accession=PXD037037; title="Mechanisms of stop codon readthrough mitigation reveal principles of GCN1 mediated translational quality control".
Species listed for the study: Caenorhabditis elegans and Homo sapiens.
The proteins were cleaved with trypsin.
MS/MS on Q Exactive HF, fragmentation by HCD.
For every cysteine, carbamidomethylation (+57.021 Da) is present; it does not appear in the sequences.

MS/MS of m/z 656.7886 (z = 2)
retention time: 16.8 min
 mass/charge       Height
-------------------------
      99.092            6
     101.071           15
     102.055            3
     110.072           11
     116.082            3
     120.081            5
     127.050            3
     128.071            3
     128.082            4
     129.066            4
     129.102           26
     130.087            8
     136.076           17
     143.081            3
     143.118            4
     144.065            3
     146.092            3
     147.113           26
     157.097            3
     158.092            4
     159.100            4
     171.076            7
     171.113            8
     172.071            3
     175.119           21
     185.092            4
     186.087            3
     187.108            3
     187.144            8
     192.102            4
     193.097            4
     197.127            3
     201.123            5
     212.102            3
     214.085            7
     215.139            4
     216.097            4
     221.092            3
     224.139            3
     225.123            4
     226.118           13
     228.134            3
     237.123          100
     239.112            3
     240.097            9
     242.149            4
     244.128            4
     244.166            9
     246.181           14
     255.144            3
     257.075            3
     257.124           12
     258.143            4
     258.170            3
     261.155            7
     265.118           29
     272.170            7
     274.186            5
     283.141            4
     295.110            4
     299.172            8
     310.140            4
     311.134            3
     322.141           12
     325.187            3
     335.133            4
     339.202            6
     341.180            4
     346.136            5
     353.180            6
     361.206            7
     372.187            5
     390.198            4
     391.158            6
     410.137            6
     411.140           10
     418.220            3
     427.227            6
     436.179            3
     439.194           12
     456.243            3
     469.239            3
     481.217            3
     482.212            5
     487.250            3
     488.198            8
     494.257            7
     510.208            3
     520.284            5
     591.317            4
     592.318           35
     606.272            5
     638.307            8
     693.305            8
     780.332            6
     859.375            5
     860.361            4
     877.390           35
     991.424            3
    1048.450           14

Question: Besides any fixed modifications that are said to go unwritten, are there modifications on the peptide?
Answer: None to report.

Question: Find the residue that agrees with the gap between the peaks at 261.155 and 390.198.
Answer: Gap 129.043: glutamate (E), residue mass 129.043.

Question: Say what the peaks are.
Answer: y1 +K at 147.113, y2 +N at 261.155, y3 +E at 390.198, y5 +TD at 606.272, y6 +S at 693.305, y7 +S at 780.332, y8 +P at 877.390, y8²⁺ at 439.194, y9 +N at 991.424, y10 +G at 1048.450, b2 +TY at 265.118, b3 +G at 322.141, b4 +N at 436.179, y1-H2O at 129.102, y1-NH3 at 130.087, y2-NH3 at 244.128, y3-H2O at 372.187, y4-NH3 at 488.198, y8-H2O at 859.375, y8-NH3 at 860.361, a2 at 237.123, int(PS-CO) at 157.097, int(GN) at 172.071, int(PS) at 185.092, int(YG-CO) at 193.097, int(NP) at 212.102, int(YG) at 221.092, int(YGN) at 335.133, E immonium at 102.055, Y immonium at 136.076

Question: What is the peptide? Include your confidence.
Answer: TYGNPSSTDENK
Confidence: 0.99

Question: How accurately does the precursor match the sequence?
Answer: Calc. m/z 656.7862, error +3.6 ppm.